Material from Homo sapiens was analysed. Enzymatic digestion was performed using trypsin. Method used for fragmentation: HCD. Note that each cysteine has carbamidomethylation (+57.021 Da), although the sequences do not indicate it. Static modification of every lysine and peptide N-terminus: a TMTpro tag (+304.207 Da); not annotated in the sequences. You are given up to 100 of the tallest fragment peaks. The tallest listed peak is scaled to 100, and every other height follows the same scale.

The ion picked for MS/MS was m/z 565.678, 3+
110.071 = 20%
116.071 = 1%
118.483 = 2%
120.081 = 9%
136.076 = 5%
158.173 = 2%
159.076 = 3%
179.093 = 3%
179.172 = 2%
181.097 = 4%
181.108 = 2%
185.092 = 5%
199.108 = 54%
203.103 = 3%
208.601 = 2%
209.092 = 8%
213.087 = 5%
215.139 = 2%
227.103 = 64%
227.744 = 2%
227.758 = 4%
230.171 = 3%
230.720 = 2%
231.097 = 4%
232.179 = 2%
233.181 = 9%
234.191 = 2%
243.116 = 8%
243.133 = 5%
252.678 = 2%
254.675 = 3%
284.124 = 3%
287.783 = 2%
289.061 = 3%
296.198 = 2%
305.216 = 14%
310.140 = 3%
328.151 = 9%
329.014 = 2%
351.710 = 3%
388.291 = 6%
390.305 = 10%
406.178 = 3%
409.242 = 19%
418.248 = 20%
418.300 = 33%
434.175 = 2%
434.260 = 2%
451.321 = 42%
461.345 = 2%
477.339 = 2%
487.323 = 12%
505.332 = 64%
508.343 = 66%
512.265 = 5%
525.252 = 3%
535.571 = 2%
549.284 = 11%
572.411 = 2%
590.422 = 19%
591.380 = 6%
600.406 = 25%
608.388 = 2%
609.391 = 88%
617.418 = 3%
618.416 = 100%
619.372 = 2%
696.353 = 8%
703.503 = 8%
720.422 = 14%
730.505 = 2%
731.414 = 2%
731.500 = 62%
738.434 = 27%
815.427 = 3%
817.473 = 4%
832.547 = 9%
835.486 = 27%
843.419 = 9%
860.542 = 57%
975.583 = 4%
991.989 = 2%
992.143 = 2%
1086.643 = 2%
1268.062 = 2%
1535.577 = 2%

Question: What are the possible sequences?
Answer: ISILEPETGK
Chance of being right: 0.99

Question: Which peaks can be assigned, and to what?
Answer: 618.416 = b_3 | 609.391 = y_3 | 508.343 = y_2 | 227.103 = EP internal | 505.332 = b_2 | 731.500 = b_4 | 860.542 = b_5 | 199.108 = EP-CO internal | 451.321 = y_1 | 418.300 = b_1 | 835.486 = y_5 | 738.434 = y_4 | 600.406 = b_3-H2O | 418.248 = y_5++ | 590.422 = a_3 | 409.242 = y_5-H2O++ | 720.422 = y_4-H2O | 305.216 = whole tag | 487.323 = b_2-H2O | 390.305 = a_1 | 328.151 = PET internal | 832.547 = a_5 | 703.503 = a_4 | 209.092 = EP-H2O internal | 591.380 = y_3-H2O | 243.133 = LE internal | 213.087 = ET-H2O internal | 817.473 = y_5-H2O | 231.097 = ET internal | 310.140 = PET-H2O internal | 254.675 = y_2++ | 159.076 = TG internal | 203.103 = ET-CO internal | 1086.643 = b_7 | 477.339 = a_2 | 215.139 = LE-CO internal

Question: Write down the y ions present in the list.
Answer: y1, y2, y3, y4 and y5.

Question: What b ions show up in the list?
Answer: b1, b2, b3, b4, b5 and b7.